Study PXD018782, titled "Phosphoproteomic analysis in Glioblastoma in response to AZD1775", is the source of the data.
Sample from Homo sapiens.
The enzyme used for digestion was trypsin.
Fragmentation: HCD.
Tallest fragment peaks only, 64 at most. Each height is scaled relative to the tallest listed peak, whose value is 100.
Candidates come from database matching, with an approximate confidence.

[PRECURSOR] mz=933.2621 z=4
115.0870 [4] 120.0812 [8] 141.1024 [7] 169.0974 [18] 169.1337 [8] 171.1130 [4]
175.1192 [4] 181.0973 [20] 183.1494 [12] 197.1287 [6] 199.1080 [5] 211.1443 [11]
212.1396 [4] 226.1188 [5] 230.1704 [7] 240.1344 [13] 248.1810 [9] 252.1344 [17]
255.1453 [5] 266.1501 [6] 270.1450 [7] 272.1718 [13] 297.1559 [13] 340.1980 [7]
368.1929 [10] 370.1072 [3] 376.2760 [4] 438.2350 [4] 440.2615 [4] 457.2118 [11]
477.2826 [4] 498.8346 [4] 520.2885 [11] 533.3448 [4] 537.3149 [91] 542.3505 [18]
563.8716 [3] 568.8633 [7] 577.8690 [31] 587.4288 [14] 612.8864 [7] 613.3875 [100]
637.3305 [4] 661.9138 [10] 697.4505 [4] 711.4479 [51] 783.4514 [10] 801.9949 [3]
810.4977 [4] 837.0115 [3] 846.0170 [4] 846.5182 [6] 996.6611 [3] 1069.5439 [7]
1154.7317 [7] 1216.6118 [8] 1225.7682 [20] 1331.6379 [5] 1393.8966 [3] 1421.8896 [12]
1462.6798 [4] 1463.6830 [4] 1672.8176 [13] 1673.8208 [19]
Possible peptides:
1. (+229.16)-K(+229.16)PAAGLSAAPVPTAPAAGAPLMDFGNDFVPPAPR (0.99)
Chemical formula: C165[13C]8H271N41[15N]2O46S
Theoretical neutral mass: 3729.0118 Da
Error: +2.0 ppm
Cleavages seen: 19 of 33
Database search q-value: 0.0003
Taxon: Homo sapiens
Neutral mass: 3729.019 Da
Fragment matches: 175.12: y1, 272.17: y2, 440.26: y4, 537.31: y5, 783.45: y7, 1069.54: y10, 1216.61: y11, 1331.64: y12, 1462.68: y13, 1672.82: y15, 587.43: b1, 996.66: b6, 498.83: b6++, 542.35: b7++, 1154.73: b8, 577.87: b8++, 1225.77: b9, 613.39: b9++, 661.91: b10++, 1421.89: b11, 711.45: b11++, 810.50: b13++, 846.02: b14++, 255.15: y2-NH3, 520.29: y5-NH3, 533.34: b7-H2O++, 568.86: b8-H2O++, 837.01: b14-H2O++, 1393.90: a11, 141.10: int(PA-CO), 169.10: int(PA), 169.13: int(PV-CO), 171.11: int(GL), 181.10: int(PT-H2O), 183.15: int(PL-CO), 197.13: int(PV), 199.11: int(PT), 211.14: int(PL), 226.12: int(GAP), 240.13: int(PAA), 252.13: int(PTA-H2O), 266.15: int(PPA), 270.15: int(PTA), 297.16: int(PAAG), 368.19: int(PAAGA), 438.24: int(PTAPA), 457.21: int(PLMD), 120.08: imm. F, 230.17: cleaved tag, 846.52: b14++ 13C, 1463.68: y13 13C, 1673.82: y15 13C